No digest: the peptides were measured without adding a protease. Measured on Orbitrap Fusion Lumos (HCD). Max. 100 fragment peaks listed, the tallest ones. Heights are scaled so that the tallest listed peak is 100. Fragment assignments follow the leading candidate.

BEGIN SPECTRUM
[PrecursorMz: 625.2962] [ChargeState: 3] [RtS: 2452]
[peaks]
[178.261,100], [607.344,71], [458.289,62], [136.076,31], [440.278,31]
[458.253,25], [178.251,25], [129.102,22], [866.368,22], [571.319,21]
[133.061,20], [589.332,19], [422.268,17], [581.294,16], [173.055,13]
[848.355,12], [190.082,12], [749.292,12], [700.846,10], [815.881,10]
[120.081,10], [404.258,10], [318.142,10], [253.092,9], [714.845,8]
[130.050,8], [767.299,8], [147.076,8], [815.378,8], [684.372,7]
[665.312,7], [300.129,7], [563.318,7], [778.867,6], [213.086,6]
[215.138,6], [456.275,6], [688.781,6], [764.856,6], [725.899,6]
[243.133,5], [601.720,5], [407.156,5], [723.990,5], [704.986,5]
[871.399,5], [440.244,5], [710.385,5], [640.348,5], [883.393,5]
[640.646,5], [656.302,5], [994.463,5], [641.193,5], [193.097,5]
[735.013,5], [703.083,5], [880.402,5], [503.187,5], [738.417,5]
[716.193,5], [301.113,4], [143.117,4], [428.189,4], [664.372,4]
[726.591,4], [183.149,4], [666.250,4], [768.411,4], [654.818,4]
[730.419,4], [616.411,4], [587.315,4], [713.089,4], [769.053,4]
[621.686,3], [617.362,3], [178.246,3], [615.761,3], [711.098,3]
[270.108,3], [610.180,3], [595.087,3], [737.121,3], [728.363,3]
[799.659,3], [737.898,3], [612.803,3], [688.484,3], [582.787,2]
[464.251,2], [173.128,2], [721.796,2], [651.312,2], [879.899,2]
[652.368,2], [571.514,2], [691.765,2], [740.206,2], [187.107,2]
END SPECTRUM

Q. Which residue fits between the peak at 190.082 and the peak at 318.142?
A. Gap: 128.060 | Match: glutamine (Q) | Residue mass: 128.059

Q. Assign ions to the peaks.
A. 136.076 imm(Y), 866.368 b7, 133.061 y1, 173.055 y2-NH3, 848.355 b7-H2O, 190.082 y2, 749.292 b6-H2O, 318.142 y3, 253.092 b2, 714.845 b12 2+, 767.299 b6, 665.312 b11 2+, 300.129 y3-H2O, 778.867 b13 2+, 656.302 b11-H2O 2+, 994.463 b8, 503.187 b4, 301.113 y3-NH3, 428.189 y4-H2O, 666.250 b5, 464.251 int. KYTA

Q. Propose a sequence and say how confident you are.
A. HDYSYTVKYTAVQQGN
Conf.: firm, 99%

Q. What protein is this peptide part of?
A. Filamin-C (FLNC, Q14315), residues 924 to 939.

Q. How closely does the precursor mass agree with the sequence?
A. Calculated m/z: 625.2954; error: +1.3 ppm.

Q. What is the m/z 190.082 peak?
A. m/z 190.082 represents y2, namely the last 2 residues (GN), charge 1+.